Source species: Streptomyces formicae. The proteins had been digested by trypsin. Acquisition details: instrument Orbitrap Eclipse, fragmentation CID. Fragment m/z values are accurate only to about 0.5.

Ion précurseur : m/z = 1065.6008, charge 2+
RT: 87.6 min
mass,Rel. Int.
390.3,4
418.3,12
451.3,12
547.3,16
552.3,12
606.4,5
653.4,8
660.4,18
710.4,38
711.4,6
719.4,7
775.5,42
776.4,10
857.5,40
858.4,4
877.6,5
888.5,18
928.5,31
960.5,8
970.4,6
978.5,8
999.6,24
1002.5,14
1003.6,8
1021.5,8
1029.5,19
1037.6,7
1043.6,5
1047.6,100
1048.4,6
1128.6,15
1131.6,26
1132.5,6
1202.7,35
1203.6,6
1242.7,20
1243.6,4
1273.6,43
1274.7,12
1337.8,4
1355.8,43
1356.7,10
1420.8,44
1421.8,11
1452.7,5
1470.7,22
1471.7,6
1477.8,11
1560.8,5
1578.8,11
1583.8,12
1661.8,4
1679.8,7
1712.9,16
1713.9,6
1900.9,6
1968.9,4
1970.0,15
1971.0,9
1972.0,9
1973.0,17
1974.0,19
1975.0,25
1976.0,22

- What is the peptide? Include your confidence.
  [+304.2071]-LEIDLNEAAFGTTK[+304.2071] (99%)

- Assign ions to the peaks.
  y1 at 451.3 | y2 at 552.3 | y3 at 653.4 | y4 at 710.4 | y5 at 857.5 | y6 at 928.5 | y7 at 999.6 | y8 at 1128.6 | y9 at 1242.7 | y10 at 1355.8 | y11 at 1470.7 | y12 at 1583.8 | y13 at 1712.9 | b1 at 418.3 | b2 at 547.3 | b3 at 660.4 | b4 at 775.5 | b5 at 888.5 | b6 at 1002.5 | b7 at 1131.6 | b8 at 1202.7 | b9 at 1273.6 | b10 at 1420.8 | b11 at 1477.8 | b12 at 1578.8 | b13 at 1679.8 | y10-H2O at 1337.8 | y11-H2O at 1452.7 | b12-H2O at 1560.8 | b13-H2O at 1661.8 | a1 at 390.3 | y4 M+1 at 711.4 | b4 M+1 at 776.4 | y5 M+1 at 858.4 | b6 M+1 at 1003.6 | b7 M+1 at 1132.5 | b8 M+1 at 1203.6 | y9 M+1 at 1243.6 | b9 M+1 at 1274.7 | y10 M+1 at 1356.7 | b10 M+1 at 1421.8 | y11 M+1 at 1471.7 | y13 M+1 at 1713.9

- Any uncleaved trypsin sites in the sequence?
  Zero missed sites.

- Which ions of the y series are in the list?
  y1, y2, y3, y4, y5, y6, y7, y8, y9, y10, y11, y12 and y13.